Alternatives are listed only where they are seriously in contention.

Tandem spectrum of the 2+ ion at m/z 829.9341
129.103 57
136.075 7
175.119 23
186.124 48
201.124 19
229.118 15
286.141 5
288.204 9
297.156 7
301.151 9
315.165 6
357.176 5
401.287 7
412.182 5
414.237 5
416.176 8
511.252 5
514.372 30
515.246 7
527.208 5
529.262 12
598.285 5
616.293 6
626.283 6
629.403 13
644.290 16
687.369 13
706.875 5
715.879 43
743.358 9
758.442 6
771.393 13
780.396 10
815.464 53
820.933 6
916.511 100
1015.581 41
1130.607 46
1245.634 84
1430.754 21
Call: VEGKDDVTGEDLIIR
P(correct): 0.99
Modifications: none | Chemical formula: C70H119N19O27 | Monoisotopic mass: 1657.8523 Da | Precursor error: +0.8 ppm | Share of listed intensity explained: 89% | Residues the ladder does not order: none
Peaks accounted for:
129.103 57 ?
136.075 7 ?
175.119 23 y1
186.124 48 internal GK
201.124 19 a2
229.118 15 b2
286.141 5 b3
288.204 9 y2
297.156 7 internal EGK-H2O
301.151 9 internal GKD
315.165 6 internal EGK
357.176 5 ?
401.287 7 y3
412.182 5 ?
414.237 5 b4
416.176 8 internal GKDD
511.252 5 b5-H2O
514.372 30 y4
515.246 7 ?
527.208 5 ?
529.262 12 b5
598.285 5 ?
616.293 6 a6
626.283 6 b6-H2O
629.403 13 y5
644.290 16 b6
687.369 13 y12²⁺
706.875 5 y13-H2O²⁺
715.879 43 y13²⁺
743.358 9 b7
758.442 6 y6
771.393 13 y14-H2O²⁺
780.396 10 y14²⁺
815.464 53 y7
820.933 6 p-H2O²⁺
916.511 100 y8
1015.581 41 y9
1130.607 46 y10
1245.634 84 y11
1430.754 21 y13

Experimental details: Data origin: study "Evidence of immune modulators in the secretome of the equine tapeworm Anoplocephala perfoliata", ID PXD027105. Recorded for this sample: organism: Anoplocephala perfoliata; material: excretory-secretory products (culture supernatant of adult worms); medium: supplemented DMEM; time: 5 h in vitro maintenance. Protease used: trypsin. Measured on Q Exactive HF.